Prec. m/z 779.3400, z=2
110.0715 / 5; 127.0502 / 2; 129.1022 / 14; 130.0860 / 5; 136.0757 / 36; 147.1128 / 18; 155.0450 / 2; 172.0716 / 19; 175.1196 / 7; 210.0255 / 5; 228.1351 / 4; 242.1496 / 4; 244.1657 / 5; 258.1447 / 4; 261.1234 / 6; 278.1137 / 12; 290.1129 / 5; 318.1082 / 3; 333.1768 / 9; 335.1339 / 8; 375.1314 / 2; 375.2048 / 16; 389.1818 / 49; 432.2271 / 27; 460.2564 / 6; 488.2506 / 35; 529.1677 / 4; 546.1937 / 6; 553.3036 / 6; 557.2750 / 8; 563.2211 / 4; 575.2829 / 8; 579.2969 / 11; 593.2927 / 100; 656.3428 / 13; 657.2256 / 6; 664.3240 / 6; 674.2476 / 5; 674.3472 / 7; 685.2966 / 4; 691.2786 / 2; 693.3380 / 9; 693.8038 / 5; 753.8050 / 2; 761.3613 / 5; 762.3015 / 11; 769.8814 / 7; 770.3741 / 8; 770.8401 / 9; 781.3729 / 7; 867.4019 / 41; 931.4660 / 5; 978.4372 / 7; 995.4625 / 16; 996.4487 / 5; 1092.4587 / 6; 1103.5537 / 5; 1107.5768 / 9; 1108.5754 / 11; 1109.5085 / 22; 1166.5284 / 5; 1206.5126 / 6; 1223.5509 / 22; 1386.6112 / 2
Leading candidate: GNYNNQSSNFGPMK (very strong)
Mods: none | Precursor mass error: -1.5 ppm | Share of listed intensity explained: 45% | Cleavages seen: 10 of 13 | Neutral mass: 1556.665 Da | Stretches of unproven order: G1-N2, P12-M13
Assigned peaks:
129.10,y(1)-H2O
130.09,y(1)-NH3
136.08,imm. Y
147.11,y(1)
155.05,b(2)-NH3
172.07,b(2)
261.12,y(2)-NH3
278.11,int(NY)
318.11,b(3)-NH3
335.13,b(3)
375.20,y(3)
432.23,y(4)
546.19,b(5)-NH3
563.22,b(5)
579.30,y(5)
674.25,b(6)-NH3
685.30,y(12)-NH3++
691.28,b(6)
693.34,y(6)
693.80,y(12)++
867.40,y(8)
978.44,y(9)-NH3
995.46,y(9)
1109.51,y(10)
1206.51,y(11)-NH3
1223.55,y(11)
1386.61,y(12)

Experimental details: Species: Homo sapiens. Conditions of this sample: material: glioblastoma cell line cells. The data were collected using HCD fragmentation.